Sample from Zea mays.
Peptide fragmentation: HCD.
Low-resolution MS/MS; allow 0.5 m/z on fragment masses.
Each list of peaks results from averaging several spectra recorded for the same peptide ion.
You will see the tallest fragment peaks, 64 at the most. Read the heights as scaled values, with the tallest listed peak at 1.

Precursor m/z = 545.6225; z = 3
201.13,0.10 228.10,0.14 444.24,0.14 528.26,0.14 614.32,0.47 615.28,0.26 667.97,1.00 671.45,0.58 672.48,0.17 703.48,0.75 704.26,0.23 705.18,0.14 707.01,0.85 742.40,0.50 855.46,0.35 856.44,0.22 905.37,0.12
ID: SAAASSM(+15.99)SALKQPTIR
Probability: 90%
Mods: oxidation on M7
Theoretical neutral mass: 1633.8458 Da
Residues the ladder does not order: S1-A3, S5-A9, Q12-R16
Fragment assignments:
y5	614.32
y12^2+	667.97
y13^2+	703.48
y6	742.40
y7	855.46
y7 M+1	856.44